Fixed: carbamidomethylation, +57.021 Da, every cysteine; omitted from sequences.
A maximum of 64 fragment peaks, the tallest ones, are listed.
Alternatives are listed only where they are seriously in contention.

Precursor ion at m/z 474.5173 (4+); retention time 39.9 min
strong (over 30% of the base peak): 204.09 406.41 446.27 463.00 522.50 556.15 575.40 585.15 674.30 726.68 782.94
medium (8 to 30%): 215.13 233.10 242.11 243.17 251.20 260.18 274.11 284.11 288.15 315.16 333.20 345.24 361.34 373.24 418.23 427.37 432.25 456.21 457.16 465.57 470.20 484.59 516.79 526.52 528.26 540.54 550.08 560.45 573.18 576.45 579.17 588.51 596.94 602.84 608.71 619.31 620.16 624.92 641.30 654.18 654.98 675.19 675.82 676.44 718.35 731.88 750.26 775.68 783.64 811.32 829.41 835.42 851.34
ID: AASTLTIK(but)DLHVEIEGK (strong, 90%)
Modified residues: butyrylation on K8
Formula: C84H143N21O28
Monoisotopic mass: 1894.0411 Da
Error: -0.6 ppm
Share of listed intensity explained: 49%
Bonds covered: 13 of 16
Protein: Vegetative protein 296 (sufC, P80866)
Position in protein: 2-18
Species: Bacillus subtilis
Neutral mass: 1894.040 Da
Residues the ladder does not order: K8-D9, G16-K17
Peak annotations: 204.09 y2; 333.20 y3; 446.27 y4; 575.40 y5; 674.30 y6; 811.32 y7; 406.41 y7^2; 463.00 y8^2; 619.31 y10^2; 675.82 y11^2; 726.68 y12^2; 782.94 y13^2; 522.50 y13^3; 556.15 y14^3; 585.15 y15^3; 315.16 y3-H2O; 470.20 prec-H2O^4; 576.45 y5 13C; 675.19 y6 13C

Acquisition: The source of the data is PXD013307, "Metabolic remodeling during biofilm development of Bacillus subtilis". Organism(s): Bacillus subtilis subsp. subtilis NCIB 3610 = ATCC 6051 = DSM 10. Experimental condition: strain: NCIB 3610; material: pellicle biofilm cells; time: 28 h. Proteolysis: trypsin. The fragments were produced by HCD. Low-resolution MS/MS; allow 0.5 m/z on fragment masses.